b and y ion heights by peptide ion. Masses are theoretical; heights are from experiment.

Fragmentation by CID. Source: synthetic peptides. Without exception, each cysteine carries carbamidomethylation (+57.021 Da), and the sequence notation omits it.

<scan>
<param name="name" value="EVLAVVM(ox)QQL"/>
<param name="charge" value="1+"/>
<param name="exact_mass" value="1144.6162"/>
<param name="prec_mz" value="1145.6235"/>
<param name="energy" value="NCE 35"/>
<productMz>388.22 413.24 512.31 535.25 611.38 634.32 733.39 758.41 804.43 886.47 917.51 1014.53 1016.58</productMz>
<abundance>40 20 140 430 80 450 60 220 310 390 310 999 30</abundance>
<ann>"y3" "b4" "b5" "y4" "b6" "y5" "y6" "b7" "y7" "b8" "y8" "b9" "y9"</ann>
</scan>

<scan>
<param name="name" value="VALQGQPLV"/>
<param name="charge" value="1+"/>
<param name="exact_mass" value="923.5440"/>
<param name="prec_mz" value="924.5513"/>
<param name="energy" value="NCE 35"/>
<productMz>284.20 328.22 412.26 456.28 469.28 513.30 597.34 641.36 694.39 754.45 807.47 825.48</productMz>
<abundance>10 50 60 30 120 40 999 80 100 280 959 40</abundance>
<ann>"b3" "y3" "b4" "y4" "b5" "y5" "b6" "y6" "b7" "y7" "b8" "y8"</ann>
</scan>

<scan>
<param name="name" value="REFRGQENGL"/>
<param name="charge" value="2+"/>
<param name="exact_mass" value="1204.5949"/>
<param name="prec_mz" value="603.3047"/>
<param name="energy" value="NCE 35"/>
<productMz>286.15 387.70 433.22 452.23 460.73 509.25 525.25 537.76 589.32 646.34 773.39 903.44 920.46 1049.50</productMz>
<abundance>321 143 107 999 143 321 36 214 178 71 36 71 428 143</abundance>
<ann>"b2" "b6^2" "b3" "b7^2" "y8^2" "b8^2" "y9^2" "b9^2" "b4" "b5" "y7" "b7" "y8" "y9"</ann>
</scan>

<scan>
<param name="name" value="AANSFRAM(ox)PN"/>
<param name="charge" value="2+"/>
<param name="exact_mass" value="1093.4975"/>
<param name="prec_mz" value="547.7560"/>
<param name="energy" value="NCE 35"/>
<productMz>230.11 344.16 376.18 377.15 433.20 448.19 476.72 481.73 491.22 512.24 604.29 647.33 718.36 751.36 838.39 865.40 952.43</productMz>
<abundance>420 20 20 40 30 30 160 50 30 60 60 40 60 70 40 999 20</abundance>
<ann>"y2" "b4" "y6^2" "y3" "b8^2" "y4" "y8^2" "b9^2" "b5" "y9^2" "y5" "b6" "b7" "y6" "y7" "b8" "y8"</ann>
</scan>

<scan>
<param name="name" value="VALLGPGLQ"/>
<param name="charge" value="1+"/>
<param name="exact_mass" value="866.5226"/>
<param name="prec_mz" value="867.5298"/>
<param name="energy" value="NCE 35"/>
<productMz>397.28 414.23 454.30 471.26 551.36 584.34 608.38 697.42 721.46</productMz>
<abundance>110 480 180 649 60 340 160 280 999</abundance>
<ann>"b4" "y4" "b5" "y5" "b6" "y6" "b7" "y7" "b8"</ann>
</scan>

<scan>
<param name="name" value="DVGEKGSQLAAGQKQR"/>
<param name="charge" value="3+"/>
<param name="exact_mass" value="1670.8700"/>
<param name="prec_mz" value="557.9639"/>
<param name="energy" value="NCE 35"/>
<productMz>215.10 272.12 303.18 308.68 344.20 379.72 401.17 431.27 436.26 457.73 493.25 500.29 529.26 543.80 572.32 586.28 616.35 636.36 673.32 685.36 687.39 700.88 729.39 749.39 758.43 801.37 871.51 914.46 985.49</productMz>
<abundance>121 61 91 121 212 182 91 151 91 182 91 91 121 91 424 61 575 424 61 30 757 393 999 121 454 303 61 91 30</abundance>
<ann>"b2" "b3" "y2" "y5^2" "y6^2" "y7^2" "b4" "y3" "y8^2" "b9^2" "b10^2" "y9^2" "b5" "y10^2" "y11^2" "b6" "y5" "y12^2" "b7" "b14^2" "y6" "y13^2" "y14^2" "b15^2" "y7" "b8" "y8" "b9" "b10"</ann>
</scan>

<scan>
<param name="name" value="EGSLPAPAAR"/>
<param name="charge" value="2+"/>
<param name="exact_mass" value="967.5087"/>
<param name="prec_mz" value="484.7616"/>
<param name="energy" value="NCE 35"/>
<productMz>274.10 291.67 348.21 387.19 414.25 555.28 582.34 695.42</productMz>
<abundance>40 150 30 160 210 10 999 30</abundance>
<ann>"b3" "y6^2" "y7^2" "b4" "y4" "b6" "y6" "y7"</ann>
</scan>

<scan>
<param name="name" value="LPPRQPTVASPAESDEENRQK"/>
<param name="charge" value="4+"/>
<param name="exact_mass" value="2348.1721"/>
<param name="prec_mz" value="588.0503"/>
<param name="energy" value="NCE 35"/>
<productMz>211.14 445.27 651.80 695.32 713.69 730.83 746.04 780.37</productMz>
<abundance>20 20 20 20 999 50 20 30</abundance>
<ann>"b2" "b8^2" "y11^2" "y12^2" "y19^3" "y13^2" "y20^3" "y14^2"</ann>
</scan>

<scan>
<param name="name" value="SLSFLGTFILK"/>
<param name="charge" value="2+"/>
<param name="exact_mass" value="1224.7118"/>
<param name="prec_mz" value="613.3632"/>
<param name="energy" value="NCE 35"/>
<productMz>201.12 260.20 288.16 373.28 396.25 435.22 469.79 513.31 520.35 548.31 569.85 605.33 621.40 678.42 706.38 791.50 853.45 938.57 966.53 1025.60 1079.61</productMz>
<abundance>96 138 64 85 11 53 32 191 244 330 106 680 106 999 53 372 42 170 128 606 117</abundance>
<ann>"b2" "y2" "b3" "y3" "y7^2" "b4" "y8^2" "y9^2" "y4" "b5" "y10^2" "b6" "y5" "y6" "b7" "y7" "b8" "y8" "b9" "y9" "b10"</ann>
</scan>

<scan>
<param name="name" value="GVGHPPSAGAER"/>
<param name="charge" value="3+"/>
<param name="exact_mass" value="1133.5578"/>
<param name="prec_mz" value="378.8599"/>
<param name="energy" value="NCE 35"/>
<productMz>157.10 175.12 216.61 252.13 273.15 304.16 316.66 344.17 351.18 352.18 392.70 416.21 432.22 461.23 480.73 489.74 503.26 632.32 703.35 784.39</productMz>
<abundance>80 40 30 20 20 30 20 10 30 50 40 20 80 40 140 999 20 20 20 20</abundance>
<ann>"b2" "y1" "y4^2" "y5^2" "b6^2" "y2" "b7^2" "y7^2" "b4" "b8^2" "y8^2" "b10^2" "y4" "y9^2" "b11^2" "y10^2" "y5" "b7" "b8" "y8"</ann>
</scan>

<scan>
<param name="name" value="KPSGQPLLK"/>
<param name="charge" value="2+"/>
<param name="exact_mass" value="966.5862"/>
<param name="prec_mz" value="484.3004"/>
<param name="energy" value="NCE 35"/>
<productMz>147.11 226.15 249.64 260.20 298.16 313.19 354.71 370.21 371.73 411.25 420.25 470.33 498.27 595.32 598.39 655.41 708.40 742.45 821.49 839.50</productMz>
<abundance>60 130 20 70 40 10 70 160 40 70 959 330 80 20 30 110 170 410 300 999</abundance>
<ann>"y1" "b2" "b5^2" "y2" "b6^2" "b3" "b7^2" "b4" "y7^2" "b8^2" "y8^2" "y4" "b5" "b6" "y5" "y6" "b7" "y7" "b8" "y8"</ann>
</scan>

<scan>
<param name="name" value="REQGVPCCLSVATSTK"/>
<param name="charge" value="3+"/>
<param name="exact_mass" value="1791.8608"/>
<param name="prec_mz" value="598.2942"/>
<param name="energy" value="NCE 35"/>
<productMz>286.15 335.19 403.73 414.21 436.24 471.23 483.75 494.21 507.28 550.75 570.30 606.35 612.29 643.80 679.32 690.34 693.38 729.85 773.36 806.46 823.88 827.38 966.49 1223.58</productMz>
<abundance>40 30 10 30 60 50 30 80 110 270 529 50 999 120 140 10 170 80 30 50 20 20 40 50</abundance>
<ann>"b2" "y3" "y8^2" "b3" "y4" "b4" "y9^2" "b8^2" "y5" "b9^2" "b5" "y6" "y11^2" "b11^2" "b12^2" "y13^2" "y7" "b13^2" "b14^2" "y8" "b15^2" "b7" "y9" "y11"</ann>
</scan>